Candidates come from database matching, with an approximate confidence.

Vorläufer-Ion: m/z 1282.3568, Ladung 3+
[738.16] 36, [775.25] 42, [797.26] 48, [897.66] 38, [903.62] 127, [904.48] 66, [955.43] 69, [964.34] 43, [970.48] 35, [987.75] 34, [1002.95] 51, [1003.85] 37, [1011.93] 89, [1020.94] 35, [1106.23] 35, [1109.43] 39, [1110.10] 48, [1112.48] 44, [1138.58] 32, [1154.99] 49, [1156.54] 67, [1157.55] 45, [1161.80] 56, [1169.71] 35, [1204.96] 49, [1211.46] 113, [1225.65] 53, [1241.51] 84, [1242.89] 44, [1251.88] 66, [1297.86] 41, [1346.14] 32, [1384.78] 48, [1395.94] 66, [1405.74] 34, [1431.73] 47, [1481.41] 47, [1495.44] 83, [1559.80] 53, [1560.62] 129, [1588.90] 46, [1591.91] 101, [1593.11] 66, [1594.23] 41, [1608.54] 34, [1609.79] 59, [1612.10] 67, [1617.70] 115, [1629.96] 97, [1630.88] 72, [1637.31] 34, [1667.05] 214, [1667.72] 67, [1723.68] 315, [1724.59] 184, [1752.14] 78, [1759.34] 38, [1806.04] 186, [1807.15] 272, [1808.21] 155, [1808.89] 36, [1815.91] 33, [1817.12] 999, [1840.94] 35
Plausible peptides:
1) DGTEGLVRGTAVIDTGSPISIPVGPGTLGRIMNVIGEPV 0.90
PTMs: none
Chemical formula: C167H282N46O55S
Mass error: +2.1 ppm
Explained intensity: 27%
Cleavages seen: 8 of 38
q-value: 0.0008
Source protein: ATP synthase subunit beta, mitochondrial (atp2, P22068)
Taxon: Schizosaccharomyces pombe
Neutral mass: 3844.049 Da
Annotated peaks:
[738.16] 36 [n/a], [775.25] 42 [n/a], [797.26] 48 [n/a], [897.66] 38 [n/a], [903.62] 127 [y18 2+], [904.48] 66 [n/a], [955.43] 69 [n/a], [964.34] 43 [n/a], [970.48] 35 [n/a], [987.75] 34 [n/a], [1002.95] 51 [n/a], [1003.85] 37 [n/a], [1011.93] 89 [b21-H2O 2+ or b21-NH3 2+], [1020.94] 35 [n/a], [1106.23] 35 [n/a], [1109.43] 39 [n/a], [1110.10] 48 [n/a], [1112.48] 44 [n/a], [1138.58] 32 [n/a], [1154.99] 49 [n/a], [1156.54] 67 [b12], [1157.55] 45 [b12 isotope], [1161.80] 56 [n/a], [1169.71] 35 [n/a], [1204.96] 49 [n/a], [1211.46] 113 [b37 3+], [1225.65] 53 [n/a], [1241.51] 84 [n/a], [1242.89] 44 [n/a], [1251.88] 66 [n/a], [1297.86] 41 [y12], [1346.14] 32 [n/a], [1384.78] 48 [b14], [1395.94] 66 [n/a], [1405.74] 34 [n/a], [1431.73] 47 [n/a], [1481.41] 47 [n/a], [1495.44] 83 [n/a], [1559.80] 53 [b32 2+], [1560.62] 129 [n/a], [1588.90] 46 [n/a], [1591.91] 101 [y16-H2O], [1593.11] 66 [y16-H2O isotope], [1594.23] 41 [n/a], [1608.54] 34 [n/a], [1609.79] 59 [y16], [1612.10] 67 [n/a], [1617.70] 115 [n/a], [1629.96] 97 [b17], [1630.88] 72 [b17 isotope], [1637.31] 34 [n/a], [1667.05] 214 [n/a], [1667.72] 67 [n/a], [1723.68] 315 [n/a], [1724.59] 184 [n/a], [1752.14] 78 [n/a], [1759.34] 38 [n/a], [1806.04] 186 [y18], [1807.15] 272 [b37-H2O 2+], [1808.21] 155 [n/a], [1808.89] 36 [n/a], [1815.91] 33 [b37 2+], [1817.12] 999 [n/a], [1840.94] 35 [n/a]

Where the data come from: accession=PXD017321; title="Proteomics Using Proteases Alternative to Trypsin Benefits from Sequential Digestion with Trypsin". Derived from Schizosaccharomyces pombe OY26. Recorded for this sample: strain: oy26; material: whole cell lysate; extract: in-gel digest with AspN. For digestion, Asp-N was used. Mass spectrometer LTQ Orbitrap Elite, fragmentation CID. The fragment scans are low resolution (about ±0.5 m/z).